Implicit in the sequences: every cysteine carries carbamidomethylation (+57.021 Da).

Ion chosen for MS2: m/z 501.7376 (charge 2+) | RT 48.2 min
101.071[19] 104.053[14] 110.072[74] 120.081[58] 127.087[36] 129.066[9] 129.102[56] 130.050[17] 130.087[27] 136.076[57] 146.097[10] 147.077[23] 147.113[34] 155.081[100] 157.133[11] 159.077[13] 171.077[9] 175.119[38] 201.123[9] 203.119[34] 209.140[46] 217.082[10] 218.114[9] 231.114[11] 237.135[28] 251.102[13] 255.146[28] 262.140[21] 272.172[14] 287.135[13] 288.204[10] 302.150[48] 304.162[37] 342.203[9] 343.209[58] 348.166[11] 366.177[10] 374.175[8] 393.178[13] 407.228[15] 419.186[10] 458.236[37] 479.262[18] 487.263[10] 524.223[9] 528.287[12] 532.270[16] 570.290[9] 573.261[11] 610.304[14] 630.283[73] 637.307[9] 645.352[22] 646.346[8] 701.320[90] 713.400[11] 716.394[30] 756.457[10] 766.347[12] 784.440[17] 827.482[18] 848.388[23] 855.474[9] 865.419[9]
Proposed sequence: HVELMMDK [highly likely, 90%]
PTMs: none | Chemical formula: C42H71N11O13S2 | Precursor error: -6.8 ppm | Matched intensity: 29% | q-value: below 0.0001 | Neutral mass: 1001.461 Da | Residues whose order the peaks leave open: none
Fragment annotation: 104.05 (M immonium) | 110.07 (H immonium) | 129.10 (y1-H2O) | 130.09 (y1-NH3) | 147.11 (y1) | 209.14 (a2) | 237.14 (b2) | 262.14 (y2) | 342.20 (internal VEL) | 348.17 (b3-H2O) | 366.18 (b3) | 374.18 (internal ELM) | 393.18 (y3) | 479.26 (b4) | 524.22 (y4) | 610.30 (b5) | 637.31 (y5) | 766.35 (y6) | 848.39 (y7-NH3) | 865.42 (y7)

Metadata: Sampled organism(s): Dreissena rostriformis bugensis. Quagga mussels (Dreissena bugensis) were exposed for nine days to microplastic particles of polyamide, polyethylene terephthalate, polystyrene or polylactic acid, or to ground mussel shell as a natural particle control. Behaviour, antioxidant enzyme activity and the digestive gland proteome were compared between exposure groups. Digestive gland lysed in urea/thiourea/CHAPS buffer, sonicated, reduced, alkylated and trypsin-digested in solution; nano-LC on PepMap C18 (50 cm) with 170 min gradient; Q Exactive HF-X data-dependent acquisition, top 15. The protease here was trypsin. The instrument in this experiment was Q Exactive HF-X.